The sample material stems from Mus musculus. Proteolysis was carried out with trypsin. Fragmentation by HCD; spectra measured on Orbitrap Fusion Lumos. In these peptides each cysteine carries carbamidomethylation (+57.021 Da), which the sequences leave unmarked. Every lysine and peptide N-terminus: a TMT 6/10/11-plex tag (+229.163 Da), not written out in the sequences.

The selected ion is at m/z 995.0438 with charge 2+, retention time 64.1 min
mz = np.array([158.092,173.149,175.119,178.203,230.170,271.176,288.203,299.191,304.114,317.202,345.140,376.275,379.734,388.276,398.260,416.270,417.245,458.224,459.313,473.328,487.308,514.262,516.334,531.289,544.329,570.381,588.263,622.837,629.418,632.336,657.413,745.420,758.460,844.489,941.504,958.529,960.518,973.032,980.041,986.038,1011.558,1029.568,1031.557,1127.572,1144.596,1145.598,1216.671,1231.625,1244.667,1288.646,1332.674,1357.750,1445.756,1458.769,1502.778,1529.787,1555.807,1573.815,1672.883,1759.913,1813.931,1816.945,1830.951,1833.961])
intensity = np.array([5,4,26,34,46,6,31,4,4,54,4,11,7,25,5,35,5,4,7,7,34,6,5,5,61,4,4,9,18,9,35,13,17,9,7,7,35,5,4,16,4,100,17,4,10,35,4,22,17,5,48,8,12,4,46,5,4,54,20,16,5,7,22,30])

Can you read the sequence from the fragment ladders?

The precursor ion (m/z 995.0438, charge 2+) has a neutral mass of 1988.073 Da.

Start at 19.018 (water plus a proton) and follow the y series from the C-terminus:
y1 175.119: +156.101 = R
y2 288.203: +113.084 = L/I
y3 417.245: +129.042 = E
y4 531.289: +114.044 = N
y5 632.336: +101.047 = T
y6 745.420: +113.084 = L/I
y7 844.489: +99.069 = V
y8 958.529: +114.040 = N
y9 1029.568: +71.039 = A
y10 1144.596: +115.028 = D
y11 1231.625: +87.029 = S
y12 1332.674: +101.049 = T
y13 1445.756: +113.082 = L/I
y14 1502.778: +57.022 = G
y15 1573.815: +71.037 = A
y16 1672.883: +99.068 = V
The gap from the last y ion to the whole peptide (MH+) is 316.20, which corresponds to S with the terminal +229.16

b series, read from the N-terminus, starting from a proton (1.007):
b1 317.202: +316.195 = S with the terminal +229.16
b2 416.270: +99.068 = V
b3 487.308: +71.038 = A
b4 544.329: +57.021 = G
b5 657.413: +113.084 = L/I
b6 758.460: +101.047 = T
b8 960.518: +202.058 = a gap consistent with A + M, or D + S
b9 1031.557: +71.039 = A
b10 1145.598: +114.041 = N
b11 1244.667: +99.069 = V
b12 1357.750: +113.083 = L/I

The peptide in the match is SVAGITSDANVLTNELR, at 1988.074 Da by calculation. Note that the steps do not separate L from I.

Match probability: 0.99
Ions assigned: 158.09 is y1-NH3, 175.12 is y1, 230.17 is whole tag, 271.18 is y2-NH3, 288.20 is y2, 304.11 is int(TSD), 317.20 is b1, 345.14 is int(TNE), 388.28 is a2, 398.26 is b2-H2O, 416.27 is b2, 417.25 is y3, 458.22 is int(LTNE), 459.31 is a3, 487.31 is b3, 514.26 is y4-NH3, 516.33 is a4, 531.29 is y4, 544.33 is b4, 629.42 is a5, 632.34 is y5, 657.41 is b5, 745.42 is y6, 758.46 is b6, 844.49 is y7, 941.50 is y8-NH3, 958.53 is y8, 960.52 is b8, 986.04 is prec-H2O^2, 1011.56 is y9-H2O, 1029.57 is y9, 1031.56 is b9, 1144.60 is y10, 1145.60 is b10, 1216.67 is a11, 1231.63 is y11, 1244.67 is b11, 1332.67 is y12, 1357.75 is b12, 1445.76 is y13, 1502.78 is y14, 1555.81 is b14-NH3, 1573.82 is y15, 1672.88 is y16